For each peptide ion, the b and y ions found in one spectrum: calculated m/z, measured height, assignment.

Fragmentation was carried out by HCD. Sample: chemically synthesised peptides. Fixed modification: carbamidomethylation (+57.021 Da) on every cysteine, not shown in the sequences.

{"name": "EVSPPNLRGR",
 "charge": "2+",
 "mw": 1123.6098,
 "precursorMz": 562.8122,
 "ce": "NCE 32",
 "mz_array": [175.119,229.118,232.140,316.150,356.714,388.242,405.241,448.757,498.291,712.421,809.474,893.484,896.506,950.505],
 "intensity_array": [180,180,70,40,80,30,999,679,769,140,210,40,150,60],
 "ion": ["y_1","b_2","y_2","b_3","y_6^2+","y_3","y_7^2+","y_8^2+","y_9^2+","y_6","y_7","b_8","y_8","b_9"]}

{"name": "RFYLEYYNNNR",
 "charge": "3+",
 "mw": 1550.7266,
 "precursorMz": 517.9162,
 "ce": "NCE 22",
 "mz_array": [175.119,259.128,289.162,290.666,304.177,340.659,355.187,403.205,422.191,436.719,467.240,486.712,517.248,580.324,632.293,680.311,709.367,843.374,872.430,972.417,1035.493],
 "intensity_array": [20,50,50,20,20,280,80,230,300,60,200,20,979,370,20,619,999,280,699,30,60],
 "ion": ["y_1","y_4^2+","y_2","b_4^2+","b_2","y_5^2+","b_5^2+","y_3","y_6^2+","b_6^2+","b_3","y_7^2+","y_4","b_4","b_9^2+","y_5","b_5","y_6","b_6","y_7","b_7"]}

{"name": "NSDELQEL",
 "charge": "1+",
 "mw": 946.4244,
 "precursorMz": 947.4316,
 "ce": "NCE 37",
 "mz_array": [132.102,202.082,261.145,317.109,389.203,446.152,559.236],
 "intensity_array": [240,999,20,579,20,619,70],
 "ion": ["y_1","b_2","y_2","b_3","y_3","b_4","b_5"]}

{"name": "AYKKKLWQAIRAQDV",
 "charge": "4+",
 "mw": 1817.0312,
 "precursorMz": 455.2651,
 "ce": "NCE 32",
 "mz_array": [118.086,233.113,235.108,366.742,373.222,459.782,462.950,486.630,491.298,523.811,529.316,559.329,567.658,588.310,615.872,619.393,693.922,729.441,732.477],
 "intensity_array": [320,90,110,20,70,120,110,100,40,140,350,190,999,30,20,30,30,30,40],
 "ion": ["y_1","y_2","b_2","b_6^2+","b_9^3+","b_7^2+","b_11^3+","b_12^3+","b_4","b_8^2+","b_13^3+","b_9^2+","b_14^3+","y_5","b_10^2+","b_5","b_11^2+","b_12^2+","b_6"]}

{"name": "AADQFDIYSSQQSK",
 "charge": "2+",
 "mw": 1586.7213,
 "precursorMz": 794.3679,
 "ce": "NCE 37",
 "mz_array": [143.081,147.113,234.145,258.108,362.203,386.167,490.262,533.235,577.294,648.262,664.326,761.346,827.389,940.473,1055.500,1202.569],
 "intensity_array": [884,180,426,737,540,295,229,115,639,98,999,16,982,311,426,197],
 "ion": ["b_2","y_1","y_2","b_3","y_3","b_4","y_4","b_5","y_5","b_6","y_6","b_7","y_7","y_8","y_9","y_10"]}